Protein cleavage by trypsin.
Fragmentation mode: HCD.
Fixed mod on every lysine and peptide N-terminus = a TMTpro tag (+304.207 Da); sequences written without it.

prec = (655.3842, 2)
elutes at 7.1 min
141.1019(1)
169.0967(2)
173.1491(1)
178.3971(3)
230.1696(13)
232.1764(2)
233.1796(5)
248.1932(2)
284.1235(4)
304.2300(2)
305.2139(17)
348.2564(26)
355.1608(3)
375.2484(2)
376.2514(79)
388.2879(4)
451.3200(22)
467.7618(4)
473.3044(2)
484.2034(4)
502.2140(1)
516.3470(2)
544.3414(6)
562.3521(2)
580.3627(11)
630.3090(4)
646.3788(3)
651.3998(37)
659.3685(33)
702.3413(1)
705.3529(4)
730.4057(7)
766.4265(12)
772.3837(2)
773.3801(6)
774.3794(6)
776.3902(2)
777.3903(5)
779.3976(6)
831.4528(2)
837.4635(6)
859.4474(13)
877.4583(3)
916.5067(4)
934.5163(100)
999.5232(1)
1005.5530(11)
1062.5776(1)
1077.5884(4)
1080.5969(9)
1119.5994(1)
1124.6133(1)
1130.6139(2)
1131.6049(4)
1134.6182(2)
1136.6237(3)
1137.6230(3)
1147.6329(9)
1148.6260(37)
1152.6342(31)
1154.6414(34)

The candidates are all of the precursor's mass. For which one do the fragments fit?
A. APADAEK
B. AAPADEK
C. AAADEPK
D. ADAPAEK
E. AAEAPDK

(A)
Matched b and y ions by option: 13 for A, 9 for B, 5 for C, 9 for D and 5 for E.

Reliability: very strong
Fragment annotation: 141.1019 internal-PA-CO, 169.0967 internal-PA, 284.1235 internal-PAD, 305.2139 cleaved tag, 348.2564 a(1), 355.1608 internal-PADA, 376.2514 b(1), 451.3200 y(1), 467.7618 y(6)++, 473.3044 b(2), 484.2034 internal-PADAE, 516.3470 a(3), 544.3414 b(3), 562.3521 y(2)-H2O, 580.3627 y(2), 646.3788 prec-H2O++, 651.3998 y(3), 659.3685 b(4), 730.4057 b(5), 766.4265 y(4), 831.4528 a(6), 837.4635 y(5), 859.4474 b(6), 916.5067 y(6)-H2O, 934.5163 y(6)